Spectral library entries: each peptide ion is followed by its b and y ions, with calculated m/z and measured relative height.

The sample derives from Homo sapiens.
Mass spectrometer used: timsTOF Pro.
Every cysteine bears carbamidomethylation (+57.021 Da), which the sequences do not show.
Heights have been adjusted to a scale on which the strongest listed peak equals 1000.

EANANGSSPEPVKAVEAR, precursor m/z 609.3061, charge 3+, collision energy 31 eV
[869.520, 434] y8
[772.468, 252] y7
[756.394, 1000] y15++
[663.854, 644] y13++
[545.304, 678] y5
[386.167, 490] b4
[246.156, 629] y2

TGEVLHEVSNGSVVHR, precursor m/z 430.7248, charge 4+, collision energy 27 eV
[865.441, 198] b8
[768.411, 422] y7
[766.373, 621] b7
[654.368, 431] y6
[637.330, 785] b6
[610.810, 638] y11++
[597.347, 500] y5
[562.273, 629] b11++
[510.315, 1000] y4
[411.246, 526] y3
[312.178, 595] y2
[299.177, 741] y5++

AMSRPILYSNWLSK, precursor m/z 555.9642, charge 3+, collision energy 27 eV
[932.502, 442] b8
[897.446, 1000] y7
[797.924, 760] y13++
[769.439, 457] b7
[734.383, 814] y6
[732.404, 496] y12++
[656.355, 326] b6
[647.351, 395] y5
[533.308, 488] y4
[446.218, 488] b4
[328.681, 721] b6++
[234.145, 597] y2

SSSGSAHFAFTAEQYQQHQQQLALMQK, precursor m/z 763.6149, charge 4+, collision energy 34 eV
[1280.554, 288] b13
[1224.652, 386] y10
[1151.512, 503] b12
[1146.066, 368] y19++
[1110.547, 558] y18++
[1080.474, 264] b11
[1037.013, 706] y17++
[986.489, 816] y16++
[979.427, 485] b10
[959.534, 123] y8
[950.970, 528] y15++
[886.449, 166] y14++
[850.371, 583] b16++
[832.358, 301] b9
[822.420, 675] y13++
[786.342, 276] b15++
[761.321, 362] b8
[740.888, 380] y12++
[704.810, 558] b14++
[703.417, 331] y6
[640.781, 123] b13++
[614.253, 564] b7
[612.830, 749] y10++
[590.333, 356] y5
[576.259, 386] b12++
[540.741, 1000] b11++
[519.296, 331] y4
[406.212, 374] y3
[275.171, 485] y2

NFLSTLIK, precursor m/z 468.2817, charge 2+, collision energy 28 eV
[674.445, 786] y6
[563.282, 633] b5
[561.361, 1000] y5
[474.329, 592] y4
[375.203, 612] b3
[373.281, 908] y3
[260.197, 571] y2

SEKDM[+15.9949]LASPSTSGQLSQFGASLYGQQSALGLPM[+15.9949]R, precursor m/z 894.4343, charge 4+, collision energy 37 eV
[1062.477, 644] b10
[1019.973, 624] b20++
[988.524, 188] y9
[984.454, 218] b19++
[882.409, 604] b17++
[878.392, 535] b8
[860.466, 228] y8
[791.360, 386] b7
[774.864, 89] b15++
[773.434, 1000] y7
[702.397, 861] y6
[607.239, 782] b5
[589.313, 951] y5
[419.207, 743] y3

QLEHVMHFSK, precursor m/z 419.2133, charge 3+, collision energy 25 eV
[885.440, 452] y7
[748.381, 503] y6
[738.360, 324] b6
[649.313, 352] y5
[518.272, 475] y4
[508.251, 369] b4
[443.224, 682] y7++
[381.213, 430] y3
[371.193, 570] b3
[259.640, 520] y4++
[234.145, 1000] y2

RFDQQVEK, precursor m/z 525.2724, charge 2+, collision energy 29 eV
[903.432, 552] b7
[774.389, 473] b6
[746.368, 467] y6
[675.321, 412] b5
[631.341, 1000] y5
[547.262, 473] b4
[419.204, 727] b3
[304.177, 448] b2

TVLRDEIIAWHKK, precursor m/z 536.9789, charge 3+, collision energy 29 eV
[940.546, 239] b8
[895.551, 226] y7
[827.462, 310] b7
[782.467, 792] y6
[754.441, 482] y12++
[714.378, 478] b6
[704.907, 1000] y11++
[669.383, 597] y5
[667.864, 40] b11++
[599.335, 310] b10++
[598.346, 301] y4
[585.336, 190] b5
[512.801, 491] y8++
[470.309, 226] b4
[412.267, 212] y3
[335.195, 456] y5++
[275.208, 199] y2

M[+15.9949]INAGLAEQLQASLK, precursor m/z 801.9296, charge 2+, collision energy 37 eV
[1342.733, 788] y13
[1256.630, 441] b12
[1228.690, 449] y12
[1185.593, 347] b11
[1157.652, 763] y11
[1100.631, 585] y10
[1057.535, 458] b10
[987.547, 661] y9
[944.451, 644] b9
[916.510, 644] y8
[816.392, 441] b8
[787.467, 780] y7
[687.349, 373] b7
[659.409, 1000] y6
[616.312, 763] b6
[546.325, 508] y5
[503.228, 898] b5
[446.207, 949] b4
[418.266, 407] y4
[375.170, 915] b3
[347.229, 763] y3
[261.127, 746] b2
[260.197, 729] y2

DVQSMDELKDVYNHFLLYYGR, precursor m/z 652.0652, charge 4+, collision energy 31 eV
[1444.737, 94] y11
[1088.530, 708] y17++
[1068.562, 292] y8
[784.435, 576] y6
[780.386, 717] y12++
[722.872, 613] y11++
[673.338, 783] y10++
[671.351, 1000] y5
[534.785, 585] y8++
[395.204, 396] y3
[343.161, 321] b3

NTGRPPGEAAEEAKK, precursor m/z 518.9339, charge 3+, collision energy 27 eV
[875.447, 545] y8
[809.390, 500] b8
[746.404, 682] y7
[720.876, 1000] y14++
[704.844, 491] b14++
[675.367, 955] y6
[670.352, 782] y13++
[605.278, 545] b12++
[604.330, 918] y5
[563.791, 891] y11++
[429.220, 309] b4
[338.187, 945] y6++
[216.098, 955] b2